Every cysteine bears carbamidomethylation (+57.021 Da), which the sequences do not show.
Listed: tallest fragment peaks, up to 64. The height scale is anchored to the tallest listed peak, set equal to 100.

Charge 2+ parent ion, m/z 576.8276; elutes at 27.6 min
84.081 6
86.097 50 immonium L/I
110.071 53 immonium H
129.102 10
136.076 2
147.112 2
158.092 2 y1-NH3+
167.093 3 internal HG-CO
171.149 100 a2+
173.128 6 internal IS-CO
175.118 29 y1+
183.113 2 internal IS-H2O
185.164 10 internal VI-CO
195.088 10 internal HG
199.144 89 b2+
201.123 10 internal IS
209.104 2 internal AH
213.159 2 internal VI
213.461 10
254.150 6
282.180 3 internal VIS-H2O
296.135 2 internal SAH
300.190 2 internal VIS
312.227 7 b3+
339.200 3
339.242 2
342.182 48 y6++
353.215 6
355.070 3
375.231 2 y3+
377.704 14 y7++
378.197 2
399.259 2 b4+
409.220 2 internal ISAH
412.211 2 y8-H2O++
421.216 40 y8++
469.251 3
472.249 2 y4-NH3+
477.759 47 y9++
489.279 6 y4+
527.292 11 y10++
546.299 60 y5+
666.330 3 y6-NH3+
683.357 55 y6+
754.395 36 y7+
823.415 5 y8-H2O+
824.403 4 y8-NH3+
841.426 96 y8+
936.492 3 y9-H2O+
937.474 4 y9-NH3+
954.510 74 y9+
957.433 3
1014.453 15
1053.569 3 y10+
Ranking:
- VVISAHGNSLR 0.99
Monoisotopic mass: 1151.6411 Da; Intensity explained: 92%; Bonds covered: 9 of 10; Protein's organism: Dreissena polymorpha; Precursor neutral mass: 1151.641 Da

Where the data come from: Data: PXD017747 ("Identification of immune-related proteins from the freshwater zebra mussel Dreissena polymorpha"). The sample was taken from Dreissena polymorpha. Peptides were generated by digestion with trypsin. Data acquired on Q Exactive HF.